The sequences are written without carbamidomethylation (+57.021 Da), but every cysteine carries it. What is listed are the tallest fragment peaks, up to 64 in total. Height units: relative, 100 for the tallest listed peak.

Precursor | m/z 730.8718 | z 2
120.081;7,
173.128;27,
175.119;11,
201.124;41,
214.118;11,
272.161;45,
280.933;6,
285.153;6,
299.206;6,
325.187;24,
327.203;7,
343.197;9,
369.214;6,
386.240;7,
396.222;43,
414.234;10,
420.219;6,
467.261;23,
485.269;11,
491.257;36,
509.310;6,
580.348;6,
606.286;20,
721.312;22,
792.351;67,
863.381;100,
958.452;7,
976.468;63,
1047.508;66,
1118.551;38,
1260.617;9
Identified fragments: y1 +R 175.119, y4 +SSA 420.219, y5 +A 491.257, y6 +D 606.286, y7 +D 721.312, y8 +A 792.351, y9 +A 863.381, y10 +L 976.468, y11 +A 1047.508, y12 +A 1118.551, y14 +AA 1260.617, b2 +SL 201.124, b3 +A 272.161, b4 +A 343.197, b5 +A 414.234, b6 +A 485.269, y10-18 958.452, b4-18 325.187, b5-18 396.222, b6-18 467.261, b7-18 580.348, a2 173.128, a5 386.240, AAA internal 214.118, AAAA internal 285.153, LAAA internal 327.203
Candidate: SLAAAALAADDASSAR
Conf.: 99%
Modified residues: none; Elemental formula: C59H101N19O24; Mass error: +1.6 ppm; Intensity explained: 96%; Bond coverage: 12 of 15; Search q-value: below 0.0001; Residues whose order the peaks leave open: S1-L2, S13-A15

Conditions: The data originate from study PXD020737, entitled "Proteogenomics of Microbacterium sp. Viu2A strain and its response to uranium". organism=Microbacterium sp. Proteins were cut into peptides with trypsin. Run on Q Exactive HF.